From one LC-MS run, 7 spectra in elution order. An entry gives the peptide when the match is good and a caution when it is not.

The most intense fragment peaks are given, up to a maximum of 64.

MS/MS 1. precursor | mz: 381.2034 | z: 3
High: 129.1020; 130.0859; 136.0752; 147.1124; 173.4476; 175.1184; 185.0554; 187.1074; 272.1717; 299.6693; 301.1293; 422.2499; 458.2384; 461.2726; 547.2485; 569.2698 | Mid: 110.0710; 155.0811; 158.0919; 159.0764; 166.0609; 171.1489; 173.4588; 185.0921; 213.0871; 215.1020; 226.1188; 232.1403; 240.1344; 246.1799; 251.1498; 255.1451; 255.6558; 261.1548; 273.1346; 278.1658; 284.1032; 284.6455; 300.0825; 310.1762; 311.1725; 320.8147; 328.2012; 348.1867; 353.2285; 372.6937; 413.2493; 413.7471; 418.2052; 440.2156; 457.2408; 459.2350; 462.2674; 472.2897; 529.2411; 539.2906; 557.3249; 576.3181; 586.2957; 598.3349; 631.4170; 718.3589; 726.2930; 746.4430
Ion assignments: y1 +R = 175.1184, y2 +P = 272.1717, y4 +GE = 458.2384, y5 +Q = 586.2957, b3 +QKA = 328.2012, b4 +E = 457.2408, y1-17 = 158.0919, y2-17 = 255.1451, y5-17 = 569.2698, y5-18(2+) = 284.6455, b2-17 = 240.1344, b3-17 = 311.1725, b4-17 = 440.2156, b5-17 = 539.2906
ID: QKAEVQGEPR
Match confidence: strong, 95%
Mods: none; Formula: C47H80N16O17; Calculated mass: 1140.5887 Da; Protein: UDP-galactopyranose mutase (glf, A0ABV1D0V5); Location: 121-130; Organism: Enterocloster hominis

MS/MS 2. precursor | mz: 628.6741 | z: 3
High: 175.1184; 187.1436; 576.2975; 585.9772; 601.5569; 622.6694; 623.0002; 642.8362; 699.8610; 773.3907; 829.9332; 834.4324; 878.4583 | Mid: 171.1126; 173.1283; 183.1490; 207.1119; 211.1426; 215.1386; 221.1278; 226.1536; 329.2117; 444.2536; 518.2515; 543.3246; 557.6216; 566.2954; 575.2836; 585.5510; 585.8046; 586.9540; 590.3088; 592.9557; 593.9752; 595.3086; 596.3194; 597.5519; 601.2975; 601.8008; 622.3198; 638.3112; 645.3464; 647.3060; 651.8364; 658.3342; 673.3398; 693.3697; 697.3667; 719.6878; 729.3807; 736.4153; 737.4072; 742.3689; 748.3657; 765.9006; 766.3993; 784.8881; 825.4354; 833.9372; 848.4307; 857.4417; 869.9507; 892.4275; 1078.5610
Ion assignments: y1 +R = 175.1184, y5(2+) = 329.2117, y7(2+) +TE = 444.2536, y11(2+) = 642.8362, y12(2+) +N = 699.8610, y13(2+) +F = 773.3907, y14(2+) +L = 829.9332, y15(2+) +P = 878.4583, y15(3+) = 585.9772, b2 +KP = 226.1536, y15-17(2+) = 869.9507, parent-18(3+) = 622.6694, parent-17(3+) = 623.0002, PLFNPQ internal = 697.3667
ID: KPLFNPQGDTEVNLRR
Match confidence: very strong, 99%
Mods: none; Formula: C82H134N26O25; Calculated mass: 1883.0013 Da; Protein: Ribonucleoside-diphosphate reductase subunit beta (CLOSTASPAR_00155, C0CT57); Location: 7-22; Organism: [Clostridium] asparagiforme

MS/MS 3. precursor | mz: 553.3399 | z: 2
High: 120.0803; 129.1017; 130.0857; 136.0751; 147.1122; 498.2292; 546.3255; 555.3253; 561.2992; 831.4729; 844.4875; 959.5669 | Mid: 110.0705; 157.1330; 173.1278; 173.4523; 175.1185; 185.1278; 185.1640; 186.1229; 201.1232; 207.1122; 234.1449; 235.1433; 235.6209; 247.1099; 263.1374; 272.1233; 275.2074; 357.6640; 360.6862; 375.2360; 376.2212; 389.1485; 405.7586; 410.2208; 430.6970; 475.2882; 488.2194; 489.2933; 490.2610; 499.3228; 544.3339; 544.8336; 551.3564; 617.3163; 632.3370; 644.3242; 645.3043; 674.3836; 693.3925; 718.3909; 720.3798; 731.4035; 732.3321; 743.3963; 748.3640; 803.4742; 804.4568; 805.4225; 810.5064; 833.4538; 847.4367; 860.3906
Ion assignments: y1 +K = 147.1122, y2 +K = 275.2074, y4 +YL = 551.3564, y8(2+) = 475.2882, b5 = 555.3253, b6 +Y = 718.3909, b7 +L = 831.4729, b8 +K = 959.5669, y1-18 = 129.1017, y1-17 = 130.0857, a7 = 803.4742, parent-18(2+) = 544.3339, parent-17(2+) = 544.8336, Y immonium = 136.0751
ID: RGLLDYLKK
Match confidence: moderate, 70%

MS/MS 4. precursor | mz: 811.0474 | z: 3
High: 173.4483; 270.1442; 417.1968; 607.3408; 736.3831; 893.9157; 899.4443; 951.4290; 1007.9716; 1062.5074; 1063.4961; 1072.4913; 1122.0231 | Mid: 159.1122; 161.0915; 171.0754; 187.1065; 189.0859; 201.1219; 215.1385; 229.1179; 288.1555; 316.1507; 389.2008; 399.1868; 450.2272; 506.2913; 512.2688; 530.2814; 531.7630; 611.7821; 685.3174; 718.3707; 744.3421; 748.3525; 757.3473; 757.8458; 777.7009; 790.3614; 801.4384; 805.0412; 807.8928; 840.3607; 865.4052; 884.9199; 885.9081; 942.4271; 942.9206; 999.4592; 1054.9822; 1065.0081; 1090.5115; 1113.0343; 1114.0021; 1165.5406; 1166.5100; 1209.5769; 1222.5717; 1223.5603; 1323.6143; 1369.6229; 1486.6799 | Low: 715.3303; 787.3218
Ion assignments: none made
ID: no reliable match

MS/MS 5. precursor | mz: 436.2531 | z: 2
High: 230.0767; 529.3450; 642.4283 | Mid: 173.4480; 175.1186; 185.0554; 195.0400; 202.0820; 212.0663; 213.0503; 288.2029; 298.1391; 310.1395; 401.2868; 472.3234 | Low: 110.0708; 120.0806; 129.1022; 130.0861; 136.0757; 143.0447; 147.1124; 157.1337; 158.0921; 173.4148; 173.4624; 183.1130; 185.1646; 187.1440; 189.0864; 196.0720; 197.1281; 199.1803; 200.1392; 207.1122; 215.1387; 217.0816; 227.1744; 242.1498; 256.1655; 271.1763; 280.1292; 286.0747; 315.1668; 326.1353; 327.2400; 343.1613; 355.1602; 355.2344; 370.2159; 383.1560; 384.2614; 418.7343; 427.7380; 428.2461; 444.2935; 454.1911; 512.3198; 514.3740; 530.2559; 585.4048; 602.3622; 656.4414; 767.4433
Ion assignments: y1 +R = 175.1186, y2 +L = 288.2029, y3 +I = 401.2868, y4 +Q = 529.3450, y5 +I = 642.4283, b2 +ND = 230.0767, b3 +I = 343.1613, y1-17 = 158.0921, y2-17 = 271.1763, y3-17 = 384.2614, y4-17 = 512.3198, b2-18 = 212.0663, b2-17 = 213.0503, b3-17 = 326.1353, b4-17 = 454.1911, a2 = 202.0820, a3 = 315.1668, parent-17(2+) = 427.7380, IL-28 internal = 199.1803, IL internal = 227.1744, IQ internal = 242.1498, IQI internal = 355.2344
ID: NDIQILR
Match confidence: weak, 55%

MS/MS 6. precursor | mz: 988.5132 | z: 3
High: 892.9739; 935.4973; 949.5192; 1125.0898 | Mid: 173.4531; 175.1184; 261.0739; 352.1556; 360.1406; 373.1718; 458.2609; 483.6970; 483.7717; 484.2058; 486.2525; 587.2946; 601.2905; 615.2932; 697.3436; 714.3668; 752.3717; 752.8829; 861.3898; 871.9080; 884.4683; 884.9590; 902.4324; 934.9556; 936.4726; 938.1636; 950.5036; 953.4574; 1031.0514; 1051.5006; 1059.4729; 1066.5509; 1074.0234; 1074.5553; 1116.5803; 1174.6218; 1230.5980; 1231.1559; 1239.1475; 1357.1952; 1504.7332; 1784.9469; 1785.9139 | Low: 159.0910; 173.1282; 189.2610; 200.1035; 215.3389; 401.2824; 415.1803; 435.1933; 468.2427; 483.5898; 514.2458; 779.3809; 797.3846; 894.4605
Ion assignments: none made
ID: no reliable match

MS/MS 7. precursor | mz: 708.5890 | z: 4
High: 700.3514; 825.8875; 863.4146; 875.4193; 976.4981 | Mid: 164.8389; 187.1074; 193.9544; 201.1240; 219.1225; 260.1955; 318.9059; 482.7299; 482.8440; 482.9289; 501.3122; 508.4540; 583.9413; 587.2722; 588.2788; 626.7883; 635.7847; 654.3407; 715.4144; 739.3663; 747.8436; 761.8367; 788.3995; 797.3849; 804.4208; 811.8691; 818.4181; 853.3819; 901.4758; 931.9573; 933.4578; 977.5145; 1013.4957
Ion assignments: none made
ID: no peptide assigned

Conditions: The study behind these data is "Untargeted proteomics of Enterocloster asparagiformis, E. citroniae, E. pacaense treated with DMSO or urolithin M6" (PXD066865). Sample conditions: material: cell lysate; treatment: vehicle (DMSO); time: 4 h. The protein sample was treated with trypsin for digestion. The spectra were recorded on Orbitrap Fusion.